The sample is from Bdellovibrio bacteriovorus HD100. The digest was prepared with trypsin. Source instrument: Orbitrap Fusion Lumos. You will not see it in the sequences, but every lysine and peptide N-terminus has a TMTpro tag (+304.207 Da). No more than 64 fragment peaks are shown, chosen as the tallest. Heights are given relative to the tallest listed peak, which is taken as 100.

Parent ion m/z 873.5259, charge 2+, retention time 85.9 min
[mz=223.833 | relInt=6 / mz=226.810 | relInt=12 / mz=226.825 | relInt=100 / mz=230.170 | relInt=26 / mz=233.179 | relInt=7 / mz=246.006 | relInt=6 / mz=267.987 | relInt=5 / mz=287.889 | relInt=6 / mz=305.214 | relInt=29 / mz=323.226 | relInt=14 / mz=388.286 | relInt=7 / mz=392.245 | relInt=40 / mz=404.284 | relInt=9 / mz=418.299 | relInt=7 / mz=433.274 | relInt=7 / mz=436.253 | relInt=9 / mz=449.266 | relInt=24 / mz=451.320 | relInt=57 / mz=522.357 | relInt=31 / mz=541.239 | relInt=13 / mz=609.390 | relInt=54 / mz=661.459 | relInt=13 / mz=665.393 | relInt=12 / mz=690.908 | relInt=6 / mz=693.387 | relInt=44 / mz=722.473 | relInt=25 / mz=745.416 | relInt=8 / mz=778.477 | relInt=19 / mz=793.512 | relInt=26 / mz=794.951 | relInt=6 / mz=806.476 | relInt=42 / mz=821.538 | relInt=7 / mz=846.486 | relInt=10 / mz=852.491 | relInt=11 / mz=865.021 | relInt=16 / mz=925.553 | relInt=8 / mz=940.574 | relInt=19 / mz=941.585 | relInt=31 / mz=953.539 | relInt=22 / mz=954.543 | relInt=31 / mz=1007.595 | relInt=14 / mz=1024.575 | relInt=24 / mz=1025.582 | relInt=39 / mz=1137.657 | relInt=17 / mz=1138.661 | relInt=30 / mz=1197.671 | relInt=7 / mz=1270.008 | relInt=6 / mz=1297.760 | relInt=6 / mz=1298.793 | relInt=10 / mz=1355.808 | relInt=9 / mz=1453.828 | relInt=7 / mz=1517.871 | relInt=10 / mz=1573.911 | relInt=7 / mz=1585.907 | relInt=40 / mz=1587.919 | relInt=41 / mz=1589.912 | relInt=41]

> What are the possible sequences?
SGPFIFAISAK (prob. 0.99)

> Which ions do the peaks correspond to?
y1+ 451.320; y2+ 522.357; y3+ 609.390; y4+ 722.473; y5+ 793.512; y6+ 940.574; b1+ 392.245; b2+ 449.266; b4+ 693.387; b5+ 806.476; b6+ 953.539; b7+ 1024.575; b8+ 1137.657; a4+ 665.393; a5+ 778.477; precursor-NH3++ 865.021; intact tag 305.214

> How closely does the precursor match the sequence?
The calculated m/z is 873.5259, so the error is 0.0 ppm.

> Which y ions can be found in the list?
y1, y2, y3, y4, y5 and y6.

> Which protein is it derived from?
Putative lysophosphatidic acid acyltransferase (Bd1844, Q6MM04), residues 166 to 176.